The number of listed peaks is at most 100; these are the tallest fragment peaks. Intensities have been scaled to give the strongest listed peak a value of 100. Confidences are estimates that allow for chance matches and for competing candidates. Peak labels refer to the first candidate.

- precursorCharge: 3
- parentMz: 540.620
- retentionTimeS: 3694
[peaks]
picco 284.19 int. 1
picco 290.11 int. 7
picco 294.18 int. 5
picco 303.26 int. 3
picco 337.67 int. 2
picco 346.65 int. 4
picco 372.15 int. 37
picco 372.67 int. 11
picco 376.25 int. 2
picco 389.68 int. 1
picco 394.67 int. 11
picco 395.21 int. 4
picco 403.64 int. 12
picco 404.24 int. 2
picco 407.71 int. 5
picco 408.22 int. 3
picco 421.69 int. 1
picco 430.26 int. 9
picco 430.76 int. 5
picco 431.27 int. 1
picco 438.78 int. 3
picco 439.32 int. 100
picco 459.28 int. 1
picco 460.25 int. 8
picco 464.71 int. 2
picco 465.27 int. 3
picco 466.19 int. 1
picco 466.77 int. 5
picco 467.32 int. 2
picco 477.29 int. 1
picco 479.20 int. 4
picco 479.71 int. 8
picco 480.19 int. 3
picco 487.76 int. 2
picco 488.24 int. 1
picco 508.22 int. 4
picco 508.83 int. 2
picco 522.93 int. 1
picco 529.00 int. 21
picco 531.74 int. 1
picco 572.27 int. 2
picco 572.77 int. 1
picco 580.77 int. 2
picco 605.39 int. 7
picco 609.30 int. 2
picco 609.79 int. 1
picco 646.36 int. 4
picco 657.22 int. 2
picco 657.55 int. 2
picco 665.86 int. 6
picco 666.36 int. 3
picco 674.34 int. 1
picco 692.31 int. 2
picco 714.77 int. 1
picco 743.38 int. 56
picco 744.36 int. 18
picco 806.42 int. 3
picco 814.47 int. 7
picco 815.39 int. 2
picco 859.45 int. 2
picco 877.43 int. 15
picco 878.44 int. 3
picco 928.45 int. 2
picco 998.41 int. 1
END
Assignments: 290.11 y2 +DR; 460.25 y4 +GL; 646.36 y5 +W; 743.38 y6 +P; 372.15 y6^2; 814.47 y7 +A; 407.71 y7^2; 928.45 y8 +N; 464.71 y8^2; 508.22 y9^2 +S; 605.39 b3 +[+304.2071]-ATQ; 806.42 b5 +SN; 403.64 b5^2; 877.43 b6 +A; 439.32 b6^2; 487.76 b7^2 +P; 609.30 b9^2 +WG; 665.86 b10^2 +L; 859.45 b6-18; 430.26 b6-18^2; 744.36 y6 isotope; 815.39 y7 isotope; 878.44 b6 isotope
ID: [+304.2071]-ATQSNAPWGLDR 99%
Molecular formula: C64[13C]7H111N19[15N]2O22; Theoretical neutral mass: 1618.8388 Da; Explained intensity: 70%; Backbone bonds with an ion: 8 of 11; From protein: Alkaline serine exoprotease A (KY5_1576, A0A291Q560); Taxon: Streptomyces formicae; Neutral mass: 1618.838 Da; Specificity: one end was not made by the enzyme

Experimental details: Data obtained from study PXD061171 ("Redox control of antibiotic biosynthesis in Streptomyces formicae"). Species sampled: Streptomyces formicae. The sample: material: whole-cell biomass; medium: SFM agar; time: 5 days growth. Protease for the digest: trypsin. MS instrument: Orbitrap Eclipse | fragmentation: CID. MS2 resolution: low (0.5 m/z tolerance).